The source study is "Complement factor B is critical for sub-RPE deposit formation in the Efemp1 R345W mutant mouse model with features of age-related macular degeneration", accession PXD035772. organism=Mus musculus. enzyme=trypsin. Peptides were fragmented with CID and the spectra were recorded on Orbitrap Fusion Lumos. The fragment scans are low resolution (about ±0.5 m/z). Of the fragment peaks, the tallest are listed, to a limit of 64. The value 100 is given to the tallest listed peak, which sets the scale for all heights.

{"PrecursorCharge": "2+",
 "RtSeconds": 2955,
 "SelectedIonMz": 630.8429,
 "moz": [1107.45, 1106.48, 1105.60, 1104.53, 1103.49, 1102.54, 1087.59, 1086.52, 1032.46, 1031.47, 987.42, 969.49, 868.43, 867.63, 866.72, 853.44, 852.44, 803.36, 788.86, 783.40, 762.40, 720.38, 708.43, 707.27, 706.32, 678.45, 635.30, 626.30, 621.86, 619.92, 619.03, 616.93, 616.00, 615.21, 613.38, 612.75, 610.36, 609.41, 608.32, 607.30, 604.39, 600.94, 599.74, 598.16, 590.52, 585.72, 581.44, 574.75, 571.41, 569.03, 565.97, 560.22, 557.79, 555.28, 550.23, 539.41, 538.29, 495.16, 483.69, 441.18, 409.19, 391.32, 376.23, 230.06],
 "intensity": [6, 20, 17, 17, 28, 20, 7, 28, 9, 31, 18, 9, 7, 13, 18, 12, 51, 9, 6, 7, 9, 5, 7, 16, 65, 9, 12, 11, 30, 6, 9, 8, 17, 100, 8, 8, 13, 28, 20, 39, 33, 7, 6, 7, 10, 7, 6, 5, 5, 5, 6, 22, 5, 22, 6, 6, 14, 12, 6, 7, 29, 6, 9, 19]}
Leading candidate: no peptide assigned
Neutral mass: 1259.671 Da